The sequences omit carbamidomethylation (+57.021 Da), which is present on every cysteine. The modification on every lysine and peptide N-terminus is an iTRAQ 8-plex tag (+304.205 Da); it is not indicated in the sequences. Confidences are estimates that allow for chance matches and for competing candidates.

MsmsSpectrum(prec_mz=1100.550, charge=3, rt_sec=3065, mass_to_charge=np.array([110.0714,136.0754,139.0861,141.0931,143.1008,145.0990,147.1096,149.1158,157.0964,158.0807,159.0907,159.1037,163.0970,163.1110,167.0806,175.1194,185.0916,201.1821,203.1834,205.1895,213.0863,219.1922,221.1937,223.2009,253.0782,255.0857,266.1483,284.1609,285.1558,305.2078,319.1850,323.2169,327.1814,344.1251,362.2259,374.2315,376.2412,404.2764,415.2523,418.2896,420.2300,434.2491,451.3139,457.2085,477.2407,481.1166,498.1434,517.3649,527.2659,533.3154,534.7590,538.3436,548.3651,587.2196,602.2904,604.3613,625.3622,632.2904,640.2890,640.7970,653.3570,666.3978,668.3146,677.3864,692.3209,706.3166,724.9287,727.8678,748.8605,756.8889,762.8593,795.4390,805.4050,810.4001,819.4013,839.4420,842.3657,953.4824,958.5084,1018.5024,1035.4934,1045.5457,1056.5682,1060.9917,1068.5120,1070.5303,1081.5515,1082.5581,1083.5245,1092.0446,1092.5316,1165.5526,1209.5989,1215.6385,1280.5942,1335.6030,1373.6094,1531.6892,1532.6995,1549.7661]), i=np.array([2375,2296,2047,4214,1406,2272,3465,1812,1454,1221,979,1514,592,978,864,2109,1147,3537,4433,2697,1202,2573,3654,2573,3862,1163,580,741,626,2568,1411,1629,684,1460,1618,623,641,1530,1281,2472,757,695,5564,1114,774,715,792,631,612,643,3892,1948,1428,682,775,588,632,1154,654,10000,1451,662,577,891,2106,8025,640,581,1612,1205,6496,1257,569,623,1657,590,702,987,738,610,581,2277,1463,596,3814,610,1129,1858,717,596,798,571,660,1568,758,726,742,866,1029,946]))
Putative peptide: GPGHWNDPDM[+15.9949]LIIGNFGLSYEQSK
Assignment confidence: almost certain
Modifications: oxidation on M10; Elemental formula: C134[13C]14H223N37[15N]2O44S; Theoretical neutral mass: 3298.6542 Da; Share of listed intensity explained: 31%; Cleavages seen: 14 of 23; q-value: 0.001; Protein: Alpha-galactosidase (C7M84_017177, A0A423SKV4); Protein positions: 248-271; Observed mass: 3298.628 Da; Termini: one end was not made by the enzyme; Residues the ladder does not order: P2-H4, M10-F16, G17-L18
Ion assignments:
* 451.31 = y1 +K
* 538.34 = y2 +S
* 666.40 = y3 +Q
* 795.44 = y4 +E
* 958.51 = y5 +Y
* 1045.55 = y6 +S
* 1215.64 = y8 +GL
* 362.23 = b1 +G
* 653.36 = b4 +PGH
* 327.18 = b4++
* 839.44 = b5 +W
* 420.23 = b5++
* 953.48 = b6 +N
* 477.24 = b6++
* 1068.51 = b7 +D
* 534.76 = b7++
* 1165.55 = b8 +P
* 1280.59 = b9 +D
* 640.80 = b9++
* 632.29 = b9-NH3++
* 285.16 = internal IGN
* 110.07 = imm(H)
* 136.08 = imm(Y)
* 159.09 = imm(W)
* 305.21 = tag ion

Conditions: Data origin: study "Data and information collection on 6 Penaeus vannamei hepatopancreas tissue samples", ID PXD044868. The sample under study is from Penaeus vannamei. Sample conditions: material: hepatopancreas; treatment: white spot syndrome virus infection; time: 12 h post infection. The enzyme used for digestion was trypsin. Data acquired on Q Exactive HF.